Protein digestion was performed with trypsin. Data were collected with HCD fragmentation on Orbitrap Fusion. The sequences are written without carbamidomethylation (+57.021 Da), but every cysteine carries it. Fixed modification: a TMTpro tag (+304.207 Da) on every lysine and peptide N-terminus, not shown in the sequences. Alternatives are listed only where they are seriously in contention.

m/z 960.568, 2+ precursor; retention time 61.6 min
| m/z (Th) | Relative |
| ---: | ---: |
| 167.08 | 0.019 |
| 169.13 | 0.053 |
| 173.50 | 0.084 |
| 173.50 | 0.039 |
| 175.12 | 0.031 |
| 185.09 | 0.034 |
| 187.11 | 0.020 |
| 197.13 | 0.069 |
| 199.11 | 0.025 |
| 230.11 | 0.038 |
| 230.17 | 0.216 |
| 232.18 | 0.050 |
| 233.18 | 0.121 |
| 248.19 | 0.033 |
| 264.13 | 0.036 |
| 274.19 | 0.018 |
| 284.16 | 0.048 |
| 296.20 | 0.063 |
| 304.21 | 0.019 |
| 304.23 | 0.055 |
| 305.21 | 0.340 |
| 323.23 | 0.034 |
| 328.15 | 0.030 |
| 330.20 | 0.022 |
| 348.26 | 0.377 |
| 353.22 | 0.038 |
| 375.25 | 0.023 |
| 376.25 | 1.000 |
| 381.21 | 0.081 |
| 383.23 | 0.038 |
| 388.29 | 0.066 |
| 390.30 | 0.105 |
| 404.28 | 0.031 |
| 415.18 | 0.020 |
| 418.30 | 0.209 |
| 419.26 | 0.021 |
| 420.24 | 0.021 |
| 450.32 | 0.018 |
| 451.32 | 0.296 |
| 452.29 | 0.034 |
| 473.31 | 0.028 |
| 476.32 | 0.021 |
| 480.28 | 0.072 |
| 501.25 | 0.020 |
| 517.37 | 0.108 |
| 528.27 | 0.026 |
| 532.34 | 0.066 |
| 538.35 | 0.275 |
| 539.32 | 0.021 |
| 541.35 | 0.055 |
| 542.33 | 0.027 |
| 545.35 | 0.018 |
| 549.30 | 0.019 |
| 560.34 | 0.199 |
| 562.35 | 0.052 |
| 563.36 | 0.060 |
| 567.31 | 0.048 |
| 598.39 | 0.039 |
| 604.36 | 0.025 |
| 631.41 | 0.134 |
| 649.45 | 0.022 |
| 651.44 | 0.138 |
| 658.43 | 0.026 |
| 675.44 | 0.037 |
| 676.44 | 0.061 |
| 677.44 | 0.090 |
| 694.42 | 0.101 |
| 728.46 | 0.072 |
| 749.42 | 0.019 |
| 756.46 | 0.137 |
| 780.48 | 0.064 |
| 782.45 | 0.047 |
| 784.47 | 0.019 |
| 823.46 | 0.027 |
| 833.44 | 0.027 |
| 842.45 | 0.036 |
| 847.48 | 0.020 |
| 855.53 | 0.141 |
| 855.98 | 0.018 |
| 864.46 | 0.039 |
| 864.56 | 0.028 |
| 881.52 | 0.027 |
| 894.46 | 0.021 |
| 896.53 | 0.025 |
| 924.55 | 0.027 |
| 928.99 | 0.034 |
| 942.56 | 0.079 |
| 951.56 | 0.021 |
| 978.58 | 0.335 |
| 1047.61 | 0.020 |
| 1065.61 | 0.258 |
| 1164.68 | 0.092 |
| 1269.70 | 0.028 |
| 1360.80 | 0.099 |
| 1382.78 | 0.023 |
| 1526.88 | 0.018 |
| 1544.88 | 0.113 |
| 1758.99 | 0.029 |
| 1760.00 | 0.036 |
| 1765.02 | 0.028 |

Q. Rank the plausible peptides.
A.
1. APSPVVSPTELSK - 99%

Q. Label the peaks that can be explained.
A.
451.32 y1
538.35 y2
651.44 y3
780.48 y4
881.52 y5
978.58 y6
1065.61 y7
1164.68 y8
1360.80 y10
1544.88 y12
376.25 b1
473.31 b2
560.34 b3
756.46 b5
855.53 b6
942.56 b7
1269.70 b10
1382.78 b11
1047.61 y7-H2O
1526.88 y12-H2O
542.33 b3-H2O
924.55 b7-H2O
348.26 a1
532.34 a3
728.46 a5
951.56 precursor-H2O^2
167.08 int(PS-H2O)
169.13 int(PV-CO)
185.09 int(PS)
187.11 int(VS)
197.13 int(PV)
199.11 int(PT)
284.16 int(SPV)
296.20 int(PVV)
328.15 int(PTE)
381.21 int(PSPV)
383.23 int(SPVV)
415.18 int(SPTE)
480.28 int(PSPVV)
528.27 int(PTELS)
567.31 int(PSPVVS)
305.21 whole tag

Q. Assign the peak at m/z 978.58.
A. The peak at m/z 978.58 is y6: the last 6 residues (PTELSK), charge 1+.